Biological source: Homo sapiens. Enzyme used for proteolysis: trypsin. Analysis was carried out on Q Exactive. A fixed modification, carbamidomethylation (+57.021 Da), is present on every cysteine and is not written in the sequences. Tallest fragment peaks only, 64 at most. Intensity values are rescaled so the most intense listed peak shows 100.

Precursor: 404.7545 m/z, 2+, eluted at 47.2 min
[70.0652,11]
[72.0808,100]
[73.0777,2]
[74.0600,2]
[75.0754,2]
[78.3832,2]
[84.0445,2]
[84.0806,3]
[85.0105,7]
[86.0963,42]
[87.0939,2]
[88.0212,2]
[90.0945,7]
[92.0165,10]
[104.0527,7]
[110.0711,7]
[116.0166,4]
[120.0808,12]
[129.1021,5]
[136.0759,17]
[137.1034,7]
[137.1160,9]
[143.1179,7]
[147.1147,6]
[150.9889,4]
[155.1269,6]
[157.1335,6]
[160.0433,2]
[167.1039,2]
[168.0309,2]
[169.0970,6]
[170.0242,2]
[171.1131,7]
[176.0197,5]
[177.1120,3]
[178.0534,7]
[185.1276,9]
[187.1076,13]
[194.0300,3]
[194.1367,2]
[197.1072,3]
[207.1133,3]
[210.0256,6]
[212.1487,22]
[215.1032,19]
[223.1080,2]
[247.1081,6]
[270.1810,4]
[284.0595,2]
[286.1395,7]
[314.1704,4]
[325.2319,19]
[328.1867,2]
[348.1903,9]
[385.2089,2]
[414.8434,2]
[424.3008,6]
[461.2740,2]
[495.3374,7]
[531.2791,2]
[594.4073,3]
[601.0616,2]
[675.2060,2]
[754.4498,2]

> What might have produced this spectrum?
VDLGVLGK(+8)
Match confidence: 99%

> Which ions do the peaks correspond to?
72.0808 = imm. V, 86.0963 = imm. L/I, 137.1160 = y1-H2O, 143.1179 = int. LG-CO, 155.1269 = y1, 171.1131 = int. LG, 187.1076 = a2, 194.1367 = y2-H2O, 212.1487 = y2, 215.1032 = b2, 270.1810 = int. LGV, 286.1395 = int. DLG, 325.2319 = y3, 328.1867 = b3, 385.2089 = b4, 424.3008 = y4, 594.4073 = y6

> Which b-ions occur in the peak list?
b2, b3 and b4.

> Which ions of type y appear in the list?
y1, y2, y3, y4 and y6.